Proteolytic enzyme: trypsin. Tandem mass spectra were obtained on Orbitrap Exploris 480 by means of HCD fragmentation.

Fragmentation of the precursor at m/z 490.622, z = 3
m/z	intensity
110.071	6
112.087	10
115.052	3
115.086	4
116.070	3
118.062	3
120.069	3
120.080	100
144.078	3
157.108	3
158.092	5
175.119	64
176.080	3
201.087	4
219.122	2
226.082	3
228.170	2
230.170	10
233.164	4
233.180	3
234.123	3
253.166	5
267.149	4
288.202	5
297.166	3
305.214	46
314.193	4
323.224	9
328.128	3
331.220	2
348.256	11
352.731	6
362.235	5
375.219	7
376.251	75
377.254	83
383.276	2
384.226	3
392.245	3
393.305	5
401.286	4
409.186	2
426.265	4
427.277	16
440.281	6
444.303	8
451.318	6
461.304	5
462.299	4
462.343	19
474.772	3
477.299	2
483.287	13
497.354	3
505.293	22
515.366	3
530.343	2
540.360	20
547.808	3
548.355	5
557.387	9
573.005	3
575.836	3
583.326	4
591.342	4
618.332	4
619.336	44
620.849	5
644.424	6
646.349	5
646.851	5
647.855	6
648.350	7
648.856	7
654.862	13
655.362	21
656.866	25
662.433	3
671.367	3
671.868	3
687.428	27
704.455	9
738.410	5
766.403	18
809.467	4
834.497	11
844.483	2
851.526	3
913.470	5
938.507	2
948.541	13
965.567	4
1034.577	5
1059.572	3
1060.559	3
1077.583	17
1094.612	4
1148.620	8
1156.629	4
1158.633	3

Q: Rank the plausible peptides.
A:
* (+304.21)-AENFFILRR | 0.99

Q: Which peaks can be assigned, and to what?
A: imm(R-NH3) (112.09), imm(F) (120.08), y_1-H2O (157.11), y_1-NH3 (158.09), y_1 (175.12), intact tag (305.21), y_2-NH3 (314.19), y_2 (331.22), a_1 (348.26), y_5++ (352.73), b_1 (376.25), int(ILR) (383.28), int(NFF) (409.19), y_6++ (426.27), y_3-NH3 (427.28), y_3 (444.30), y_7-NH3++ (474.77), a_2 (477.30), y_7++ (483.29), b_2 (505.29), int(FILR) (530.34), y_4-NH3 (540.36), y_8++ (547.81), y_4 (557.39), a_3 (591.34), b_3 (619.34), y_5-NH3 (687.43), y_5 (704.46), a_4 (738.41), b_4 (766.40), y_6-NH3 (834.50), y_6 (851.53), b_5 (913.47), y_7-NH3 (948.54), y_7 (965.57), y_8-NH3 (1077.58), y_8 (1094.61)

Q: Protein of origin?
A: Actin-related protein 2/3 complex subunit 4 (ARPC4, P59998), residues 98 to 106.

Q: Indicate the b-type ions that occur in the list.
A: b1, b2, b3, b4 and b5.

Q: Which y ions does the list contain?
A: y1, y2, y3, y4, y5, y6, y7 and y8.